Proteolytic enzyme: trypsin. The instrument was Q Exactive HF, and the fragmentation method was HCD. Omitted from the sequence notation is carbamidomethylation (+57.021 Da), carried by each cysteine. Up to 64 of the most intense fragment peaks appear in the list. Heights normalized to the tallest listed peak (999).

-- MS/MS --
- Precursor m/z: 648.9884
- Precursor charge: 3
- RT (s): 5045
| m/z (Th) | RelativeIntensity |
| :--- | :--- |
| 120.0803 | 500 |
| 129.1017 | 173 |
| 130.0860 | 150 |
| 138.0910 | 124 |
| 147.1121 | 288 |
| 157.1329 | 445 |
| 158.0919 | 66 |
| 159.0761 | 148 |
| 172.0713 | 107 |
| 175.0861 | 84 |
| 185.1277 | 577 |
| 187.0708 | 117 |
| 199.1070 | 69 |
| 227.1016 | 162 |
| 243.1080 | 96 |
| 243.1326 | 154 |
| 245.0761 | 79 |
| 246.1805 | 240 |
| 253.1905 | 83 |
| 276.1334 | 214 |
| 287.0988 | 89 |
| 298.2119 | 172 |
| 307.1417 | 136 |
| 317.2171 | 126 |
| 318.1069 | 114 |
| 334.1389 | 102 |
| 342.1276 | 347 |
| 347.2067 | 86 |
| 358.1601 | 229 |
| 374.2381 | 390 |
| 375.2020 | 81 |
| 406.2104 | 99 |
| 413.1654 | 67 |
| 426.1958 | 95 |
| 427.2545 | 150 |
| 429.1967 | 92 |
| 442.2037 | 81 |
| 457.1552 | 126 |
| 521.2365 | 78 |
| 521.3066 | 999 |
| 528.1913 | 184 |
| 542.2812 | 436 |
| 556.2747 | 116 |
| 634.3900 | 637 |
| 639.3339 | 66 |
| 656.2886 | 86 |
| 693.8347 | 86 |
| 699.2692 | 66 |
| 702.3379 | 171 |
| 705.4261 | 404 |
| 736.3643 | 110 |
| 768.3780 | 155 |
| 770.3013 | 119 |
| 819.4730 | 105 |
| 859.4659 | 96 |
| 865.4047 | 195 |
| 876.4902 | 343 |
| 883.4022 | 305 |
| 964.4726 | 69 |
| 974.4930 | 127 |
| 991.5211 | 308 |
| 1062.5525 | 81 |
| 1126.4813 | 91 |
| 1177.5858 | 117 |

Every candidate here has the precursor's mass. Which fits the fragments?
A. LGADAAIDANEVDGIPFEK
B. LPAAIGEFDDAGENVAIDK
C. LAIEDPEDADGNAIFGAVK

C, that is, LAIEDPEDADGNAIFGAVK. Looking at matched b and y ions, we get 1 for A, 1 for B and 21 for C.

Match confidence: 99%
What each peak is:
F immonium: 120.0803
y1-H2O: 129.1017
y1-NH3: 130.0860
y1: 147.1121
a2: 157.1329
int(DA-CO): 159.0761
int(GN): 172.0713
b2: 185.1277
int(DA): 187.0708
int(PE-CO): 199.1070
int(PE): 227.1016
int(GNA): 243.1080
int(IE): 243.1326
int(ED): 245.0761
y2: 246.1805
int(FGA): 276.1334
int(DGN): 287.0988
b3: 298.2119
y3: 317.2171
int(EDP): 342.1276
int(IED): 358.1601
y4: 374.2381
int(FGAV): 375.2020
int(PEDA): 413.1654
b4: 427.2545
int(AIED): 429.1967
int(DPED): 457.1552
y5: 521.3066
int(PEDAD): 528.1913
b5: 542.2812
y6: 634.3900
b6: 639.3339
y14-NH3^2: 693.8347
y14^2: 702.3379
y7: 705.4261
b7: 768.3780
y8: 819.4730
y9-NH3: 859.4659
y9: 876.4902
b8: 883.4022
y10-NH3: 974.4930
y10: 991.5211
y11: 1062.5525
b11: 1126.4813
y12: 1177.5858